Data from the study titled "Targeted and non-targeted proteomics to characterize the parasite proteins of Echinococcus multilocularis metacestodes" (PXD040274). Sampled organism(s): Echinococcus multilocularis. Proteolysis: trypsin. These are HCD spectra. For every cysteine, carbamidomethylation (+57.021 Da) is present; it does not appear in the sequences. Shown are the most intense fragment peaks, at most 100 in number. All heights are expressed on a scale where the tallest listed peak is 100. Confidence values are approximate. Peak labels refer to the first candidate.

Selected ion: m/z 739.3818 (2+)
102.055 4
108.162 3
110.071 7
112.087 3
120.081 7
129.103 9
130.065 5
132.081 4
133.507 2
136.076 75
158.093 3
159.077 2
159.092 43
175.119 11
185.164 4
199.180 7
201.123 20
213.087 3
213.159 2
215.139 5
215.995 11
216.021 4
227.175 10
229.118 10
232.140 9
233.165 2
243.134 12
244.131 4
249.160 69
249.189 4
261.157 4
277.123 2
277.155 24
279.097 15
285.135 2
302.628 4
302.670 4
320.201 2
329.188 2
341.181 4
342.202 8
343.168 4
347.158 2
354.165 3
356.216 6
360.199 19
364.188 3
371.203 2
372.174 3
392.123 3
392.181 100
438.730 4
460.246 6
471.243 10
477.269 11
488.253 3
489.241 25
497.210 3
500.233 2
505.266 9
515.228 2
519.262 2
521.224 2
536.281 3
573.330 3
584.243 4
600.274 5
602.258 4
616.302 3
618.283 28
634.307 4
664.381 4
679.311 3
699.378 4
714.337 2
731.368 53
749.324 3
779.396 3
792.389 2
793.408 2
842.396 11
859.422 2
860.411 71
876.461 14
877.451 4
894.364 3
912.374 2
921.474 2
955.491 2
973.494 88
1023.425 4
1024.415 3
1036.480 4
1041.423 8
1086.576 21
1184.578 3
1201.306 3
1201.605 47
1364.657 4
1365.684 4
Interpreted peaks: y1 175.12, y2 232.14, y3 360.20, y4 489.24, y5 618.28, y6 731.37, y7 860.41, y8 973.49, y9 1086.58, y10 1201.61, y11 1364.66, b2 277.16, b3 392.18, b4 505.27, y1-NH3 158.09, y3-NH3 343.17, y5-H2O 600.27, y6-NH3 714.34, y7-H2O 842.40, y8-H2O 955.49, y10-NH3 1184.58, a2 249.16, a3 364.19, a4 477.27, internal IL-CO 199.18, internal DI-CO 201.12, internal LE-CO 215.14, internal IL 227.18, internal DI 229.12, internal LE 243.13, internal YD 279.10, internal DIL 342.20, internal ELE-H2O 354.17, internal ILE 356.22, internal ELE 372.17, internal DILE 471.24, internal LEEQ 500.23, immonium E 102.06, immonium R-NH3 112.09, immonium Y 136.08
Possible identities:
1. LYDILELEEQGR [99%]
Monoisotopic mass: 1476.7460 Da
Precursor error: +2.0 ppm
Matched intensity: 76%
Backbone bonds with an ion: 11 of 11
From protein: long-chain-fatty-acid--CoA ligase (EmuJ_000376500, A0A068XW80)
Neutral mass: 1476.749 Da
Order not fixed by the main ion series: none
Probable co-eluting peptide: ETFHSFYELWPDKFQNK (3+), giving y2 261.16, b4 515.23, y4 536.28, b5 602.26, y5 664.38, b6 749.32, y7 876.46